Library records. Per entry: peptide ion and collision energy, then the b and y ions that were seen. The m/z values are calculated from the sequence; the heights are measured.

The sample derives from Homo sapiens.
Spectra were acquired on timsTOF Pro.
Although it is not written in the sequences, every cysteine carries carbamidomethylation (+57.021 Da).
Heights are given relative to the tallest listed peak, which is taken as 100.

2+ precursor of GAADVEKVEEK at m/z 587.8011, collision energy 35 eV
315.130;76 "b_4"
414.198;65 "b_5"
504.266;56 "y_4"
543.241;31 "b_6"
632.361;53 "y_5"
671.336;33 "b_7"
761.404;100 "y_6"
770.404;7 "b_8"
860.472;43 "y_7"
899.447;55 "b_9"
975.499;79 "y_8"
1028.490;51 "b_10"
1046.536;33 "y_9"

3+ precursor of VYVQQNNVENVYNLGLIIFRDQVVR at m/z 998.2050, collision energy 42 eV
263.139;61 "b_2"
362.207;46 "b_3"
460.259;83 "y_7^2+"
490.266;47 "b_4"
501.314;36 "y_4"
618.325;75 "b_5"
658.396;70 "y_11^2+"
732.367;68 "b_6"
846.410;100 "b_7"
853.491;64 "y_14^2+"
903.025;45 "y_15^2+"
945.479;45 "b_8"
960.047;48 "y_16^2+"
1024.568;63 "y_17^2+"
1074.102;64 "y_18^2+"
1131.124;7 "y_19^2+"
1188.145;20 "y_20^2+"
1188.564;30 "b_10"
1189.137;54 "b_20^2+"
1252.174;71 "y_21^2+"
1316.204;76 "y_22^2+"
1365.738;42 "y_23^2+"

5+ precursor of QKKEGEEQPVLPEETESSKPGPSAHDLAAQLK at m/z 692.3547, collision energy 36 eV
571.320;88 "b_5"
604.325;21 "y_12^2+"
700.362;94 "b_6"
758.441;100 "y_7"
918.976;70 "y_18^2+"
957.464;27 "b_8"
983.497;58 "y_19^2+"
1048.019;87 "y_20^2+"
1077.532;31 "b_19^2+"
1202.621;65 "y_23^2+"

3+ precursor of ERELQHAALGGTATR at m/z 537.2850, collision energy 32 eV
286.151;30 "b_2"
347.204;38 "y_3"
397.201;40 "b_6^2+"
415.194;39 "b_3"
432.720;56 "b_7^2+"
448.251;32 "y_4"
468.238;49 "b_8^2+"
505.273;47 "y_5"
528.278;28 "b_4"
553.291;23 "b_10^2+"
562.294;48 "y_6"
656.336;100 "b_5"
675.378;63 "y_7"
746.416;16 "y_8"
793.395;59 "b_6"
817.453;27 "y_9"